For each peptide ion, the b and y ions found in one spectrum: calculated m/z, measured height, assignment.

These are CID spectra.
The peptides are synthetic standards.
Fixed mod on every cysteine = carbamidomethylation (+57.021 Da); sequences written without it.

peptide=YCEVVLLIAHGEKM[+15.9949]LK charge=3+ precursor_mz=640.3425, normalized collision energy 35
- peak 260.197 / 1 (y2)
- peak 324.101 / 10 (b2)
- peak 332.689 / 1 (y5^2+)
- peak 361.199 / 1 (y6^2+)
- peak 407.232 / 1 (y3)
- peak 429.729 / 1 (y7^2+)
- peak 453.144 / 5 (b3)
- peak 465.247 / 1 (y8^2+)
- peak 521.789 / 3 (y9^2+)
- peak 535.327 / 1 (y4)
- peak 552.212 / 3 (b4)
- peak 578.331 / 3 (y10^2+)
- peak 628.329 / 1 (b11^2+)
- peak 634.873 / 2 (y11^2+)
- peak 651.281 / 1 (b5)
- peak 664.370 / 1 (y5)
- peak 684.408 / 21 (y12^2+)
- peak 692.850 / 1 (b12^2+)
- peak 721.391 / 2 (y6)
- peak 733.942 / 23 (y13^2+)
- peak 756.898 / 1 (b13^2+)
- peak 764.365 / 1 (b6)
- peak 798.463 / 100 (y14^2+)
- peak 830.415 / 1 (b14^2+)
- peak 858.450 / 1 (y7)
- peak 877.449 / 1 (b7)
- peak 878.478 / 20 (y15^2+)
- peak 886.957 / 1 (b15^2+)
- peak 929.487 / 1 (y8)
- peak 990.533 / 1 (b8)
- peak 1042.571 / 1 (y9)
- peak 1061.570 / 1 (b9)
- peak 1155.655 / 1 (y10)
- peak 1198.629 / 1 (b10)
- peak 1268.740 / 1 (y11)
- peak 1384.693 / 1 (b12)
- peak 1512.788 / 1 (b13)

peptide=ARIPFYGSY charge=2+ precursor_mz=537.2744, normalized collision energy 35
- peak 182.081 / 48 (y1)
- peak 228.146 / 14 (b2)
- peak 269.113 / 22 (y2)
- peak 293.179 / 1 (b5^2+)
- peak 326.135 / 30 (y3)
- peak 341.230 / 38 (b3)
- peak 374.711 / 1 (b6^2+)
- peak 403.221 / 2 (b7^2+)
- peak 438.282 / 15 (b4)
- peak 446.737 / 60 (b8^2+)
- peak 489.198 / 41 (y4)
- peak 501.756 / 1 (y8^2+)
- peak 585.351 / 50 (b5)
- peak 636.266 / 3 (y5)
- peak 733.319 / 47 (y6)
- peak 748.414 / 87 (b6)
- peak 805.436 / 40 (b7)
- peak 846.403 / 23 (y7)
- peak 892.468 / 100 (b8)

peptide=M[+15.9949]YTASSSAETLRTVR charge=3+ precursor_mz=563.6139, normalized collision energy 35
- peak 175.119 / 2 (y1)
- peak 188.121 / 1 (y3^2+)
- peak 266.172 / 1 (y4^2+)
- peak 274.187 / 1 (y2)
- peak 311.106 / 21 (b2)
- peak 373.238 / 3 (y6^2+)
- peak 375.235 / 3 (y3)
- peak 412.154 / 5 (b3)
- peak 437.759 / 2 (y7^2+)
- peak 473.277 / 4 (y8^2+)
- peak 483.191 / 5 (b4)
- peak 516.793 / 11 (y9^2+)
- peak 531.336 / 7 (y4)
- peak 560.309 / 1 (y10^2+)
- peak 570.223 / 1 (b5)
- peak 603.826 / 27 (y11^2+)
- peak 639.344 / 51 (y12^2+)
- peak 644.420 / 4 (y5)
- peak 657.255 / 5 (b6)
- peak 657.803 / 5 (b12^2+)
- peak 689.868 / 100 (y13^2+)
- peak 745.468 / 14 (y6)
- peak 757.861 / 3 (b14^2+)
- peak 771.400 / 15 (y14^2+)
- peak 815.324 / 1 (b8)
- peak 874.510 / 1 (y7)
- peak 944.367 / 1 (b9)
- peak 945.548 / 1 (y8)
- peak 1032.580 / 1 (y9)
- peak 1045.414 / 1 (b10)
- peak 1119.612 / 1 (y10)

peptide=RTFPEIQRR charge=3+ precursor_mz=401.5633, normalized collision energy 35
- peak 166.114 / 1 (y2^2+)
- peak 175.119 / 15 (y1)
- peak 203.116 / 1 (b3^2+)
- peak 230.143 / 3 (y3^2+)
- peak 251.642 / 2 (b4^2+)
- peak 258.156 / 3 (b2)
- peak 286.685 / 100 (y4^2+)
- peak 316.164 / 1 (b5^2+)
- peak 331.220 / 3 (y2)
- peak 351.206 / 1 (y5^2+)
- peak 372.706 / 1 (b6^2+)
- peak 399.733 / 1 (y6^2+)
- peak 405.224 / 13 (b3)
- peak 459.279 / 7 (y3)
- peak 473.267 / 12 (y7^2+)
- peak 502.277 / 3 (b4)
- peak 514.785 / 18 (b8^2+)
- peak 523.791 / 37 (y8^2+)
- peak 572.363 / 29 (y4)
- peak 631.320 / 48 (b5)
- peak 701.405 / 1 (y5)
- peak 744.404 / 2 (b6)
- peak 798.458 / 1 (y6)
- peak 872.462 / 1 (b7)
- peak 945.526 / 1 (y7)
- peak 1028.564 / 1 (b8)
- peak 1046.574 / 1 (y8)

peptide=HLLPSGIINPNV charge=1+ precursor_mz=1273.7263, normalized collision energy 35
- peak 364.234 / 3 (b3)
- peak 443.225 / 5 (y4)
- peak 461.287 / 1 (b4)
- peak 548.319 / 2 (b5)
- peak 556.309 / 1 (y5)
- peak 605.341 / 7 (b6)
- peak 669.393 / 1 (y6)
- peak 718.425 / 26 (b7)
- peak 726.414 / 2 (y7)
- peak 813.446 / 4 (y8)
- peak 831.509 / 47 (b8)
- peak 910.499 / 67 (y9)
- peak 945.552 / 100 (b9)
- peak 1023.583 / 29 (y10)
- peak 1042.604 / 6 (b10)
- peak 1136.667 / 3 (y11)
- peak 1156.647 / 18 (b11)

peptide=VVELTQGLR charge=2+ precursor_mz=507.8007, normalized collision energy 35
- peak 175.119 / 6 (y1)
- peak 199.144 / 27 (b2)
- peak 237.145 / 1 (y4^2+)
- peak 287.669 / 1 (y5^2+)
- peak 288.203 / 4 (y2)
- peak 328.187 / 16 (b3)
- peak 344.211 / 1 (y6^2+)
- peak 345.224 / 22 (y3)
- peak 408.732 / 12 (y7^2+)
- peak 441.271 / 17 (b4)
- peak 458.267 / 5 (y8^2+)
- peak 473.283 / 19 (y4)
- peak 542.318 / 8 (b5)
- peak 574.331 / 37 (y5)
- peak 670.377 / 10 (b6)
- peak 687.415 / 31 (y6)
- peak 727.398 / 3 (b7)
- peak 816.457 / 100 (y7)
- peak 840.483 / 9 (b8)
- peak 915.526 / 2 (y8)

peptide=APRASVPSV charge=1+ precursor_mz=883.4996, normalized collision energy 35
- peak 302.171 / 8 (y3)
- peak 325.198 / 14 (b3)
- peak 396.235 / 7 (b4)
- peak 401.239 / 3 (y4)
- peak 483.267 / 16 (b5)
- peak 488.271 / 1 (y5)
- peak 559.309 / 1 (y6)
- peak 582.336 / 49 (b6)
- peak 679.389 / 5 (b7)
- peak 715.410 / 100 (y7)
- peak 766.421 / 36 (b8)
- peak 812.462 / 7 (y8)

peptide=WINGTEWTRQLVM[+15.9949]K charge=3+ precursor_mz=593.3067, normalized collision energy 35
- peak 197.112 / 1 (y3^2+)
- peak 294.148 / 1 (y2)
- peak 300.171 / 5 (b2)
- peak 393.217 / 1 (y3)
- peak 395.734 / 1 (y6^2+)
- peak 414.214 / 1 (b3)
- peak 446.258 / 2 (y7^2+)
- peak 471.235 / 1 (b4)
- peak 506.301 / 1 (y4)
- peak 539.297 / 4 (y8^2+)
- peak 572.780 / 6 (b9^2+)
- peak 603.819 / 4 (y9^2+)
- peak 634.359 / 1 (y5)
- peak 654.342 / 2 (y10^2+)
- peak 682.853 / 12 (y11^2+)
- peak 693.352 / 1 (b11^2+)
- peak 701.325 / 1 (b6)
- peak 739.875 / 100 (y12^2+)
- peak 742.886 / 1 (b12^2+)
- peak 790.460 / 1 (y6)
- peak 796.417 / 15 (y13^2+)
- peak 816.404 / 2 (b13^2+)
- peak 887.405 / 1 (b7)
- peak 891.508 / 1 (y7)
- peak 988.452 / 1 (b8)
- peak 1077.587 / 1 (y8)
- peak 1144.553 / 1 (b9)
- peak 1272.612 / 1 (b10)
- peak 1364.699 / 1 (y11)

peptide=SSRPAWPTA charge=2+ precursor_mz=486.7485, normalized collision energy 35
- peak 175.071 / 1 (b2)
- peak 191.103 / 2 (y2)
- peak 250.135 / 1 (b5^2+)
- peak 288.155 / 75 (y3)
- peak 331.172 / 6 (b3)
- peak 343.174 / 1 (b6^2+)
- peak 391.701 / 15 (b7^2+)
- peak 399.716 / 1 (y7^2+)
- peak 442.225 / 47 (b8^2+)
- peak 474.235 / 4 (y4)
- peak 499.262 / 6 (b5)
- peak 545.272 / 1 (y5)
- peak 642.325 / 5 (y6)
- peak 685.342 / 100 (b6)
- peak 782.394 / 1 (b7)
- peak 798.426 / 1 (y7)
- peak 883.442 / 1 (b8)
- peak 885.458 / 1 (y8)

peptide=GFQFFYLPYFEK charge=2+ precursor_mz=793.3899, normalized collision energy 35
- peak 276.155 / 3 (y2)
- peak 333.156 / 6 (b3)
- peak 423.224 / 9 (y3)
- peak 480.224 / 9 (b4)
- peak 480.247 / 9 (y7^2+)
- peak 553.781 / 1 (y8^2+)
- peak 586.287 / 4 (y4)
- peak 627.293 / 26 (b5)
- peak 627.316 / 26 (y9^2+)
- peak 683.340 / 100 (y5)
- peak 691.345 / 12 (y10^2+)
- peak 764.879 / 1 (y11^2+)
- peak 796.424 / 1 (y6)
- peak 903.440 / 62 (b7)
- peak 959.487 / 51 (y7)
- peak 1000.493 / 1 (b8)
- peak 1106.556 / 24 (y8)
- peak 1163.556 / 5 (b9)
- peak 1253.624 / 18 (y9)
- peak 1310.625 / 8 (b10)
- peak 1381.683 / 1 (y10)
- peak 1439.667 / 5 (b11)

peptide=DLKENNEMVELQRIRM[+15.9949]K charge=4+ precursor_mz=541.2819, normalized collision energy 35
- peak 179.110 / 1 (b3^2+)
- peak 188.449 / 1 (y4^3+)
- peak 229.118 / 7 (b2)
- peak 240.483 / 1 (y5^3+)
- peak 282.170 / 1 (y4^2+)
- peak 283.169 / 1 (y6^3+)
- peak 294.148 / 1 (y2)
- peak 300.653 / 1 (b5^2+)
- peak 357.674 / 5 (b6^2+)
- peak 360.221 / 2 (y5^2+)
- peak 363.878 / 1 (y8^3+)
- peak 396.901 / 17 (y9^3+)
- peak 424.250 / 3 (y6^2+)
- peak 440.581 / 16 (y10^3+)
- peak 450.249 / 5 (y3)
- peak 480.792 / 7 (y7^2+)
- peak 483.595 / 3 (y11^3+)
- peak 486.256 / 5 (b4)
- peak 487.716 / 6 (b8^2+)
- peak 521.610 / 12 (y12^3+)
- peak 533.931 / 1 (b13^3+)
- peak 537.250 / 1 (b9^2+)
- peak 545.313 / 15 (y8^2+)
- peak 559.624 / 2 (y13^3+)
- peak 563.333 / 8 (y4)
- peak 571.626 / 2 (b14^3+)
- peak 594.848 / 54 (y9^2+)
- peak 600.299 / 6 (b5)
- peak 601.772 / 4 (b10^2+)
- peak 602.638 / 4 (y14^3+)
- peak 623.660 / 2 (b15^3+)
- peak 645.336 / 17 (y15^3+)
- peak 658.314 / 2 (b11^2+)
- peak 660.368 / 100 (y10^2+)
- peak 672.672 / 7 (b16^3+)
- peak 714.342 / 8 (b6)
- peak 719.435 / 2 (y5)
- peak 722.343 / 2 (b12^2+)
- peak 724.889 / 16 (y11^2+)
- peak 781.911 / 2 (y12^2+)
- peak 800.393 / 1 (b13^2+)
- peak 843.384 / 12 (b7)
- peak 847.493 / 1 (y6)
- peak 903.453 / 1 (y14^2+)
- peak 960.577 / 1 (y7)
- peak 967.501 / 1 (y15^2+)
- peak 974.425 / 3 (b8)
- peak 1008.504 / 1 (b16^2+)
- peak 1073.493 / 1 (b9)
- peak 1089.620 / 1 (y8)
- peak 1188.688 / 1 (y9)
- peak 1202.536 / 1 (b10)
- peak 1319.729 / 1 (y10)

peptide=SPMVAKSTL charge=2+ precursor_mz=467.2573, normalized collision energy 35
- peak 132.102 / 1 (y1)
- peak 185.092 / 13 (b2)
- peak 233.150 / 4 (y2)
- peak 260.160 / 1 (y5^2+)
- peak 307.670 / 1 (b6^2+)
- peak 309.695 / 1 (y6^2+)
- peak 316.133 / 13 (b3)
- peak 320.182 / 3 (y3)
- peak 351.186 / 3 (b7^2+)
- peak 375.215 / 46 (y7^2+)
- peak 401.710 / 29 (b8^2+)
- peak 415.201 / 46 (b4)
- peak 423.741 / 49 (y8^2+)
- peak 448.277 / 18 (y4)
- peak 486.238 / 11 (b5)
- peak 519.314 / 100 (y5)
- peak 614.333 / 5 (b6)
- peak 618.382 / 50 (y6)
- peak 701.365 / 5 (b7)
- peak 749.423 / 41 (y7)
- peak 802.413 / 16 (b8)
- peak 846.475 / 1 (y8)

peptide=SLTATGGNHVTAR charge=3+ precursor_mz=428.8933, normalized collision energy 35
- peak 174.106 / 1 (y3^2+)
- peak 175.119 / 1 (y1)
- peak 201.123 / 9 (b2)
- peak 246.156 / 1 (y2)
- peak 292.169 / 1 (y5^2+)
- peak 302.171 / 2 (b3)
- peak 347.204 / 2 (y3)
- peak 349.191 / 1 (y6^2+)
- peak 373.208 / 1 (b4)
- peak 377.701 / 1 (y7^2+)
- peak 406.212 / 5 (y8^2+)
- peak 420.204 / 1 (b9^2+)
- peak 446.272 / 1 (y4)
- peak 456.736 / 7 (y9^2+)
- peak 474.256 / 1 (b5)
- peak 492.254 / 11 (y10^2+)
- peak 531.277 / 1 (b6)
- peak 542.778 / 100 (y11^2+)
- peak 583.331 / 1 (y5)
- peak 588.299 / 1 (b7)
- peak 697.374 / 1 (y6)
- peak 702.342 / 1 (b8)
- peak 754.395 / 1 (y7)
- peak 811.417 / 1 (y8)
- peak 912.465 / 1 (y9)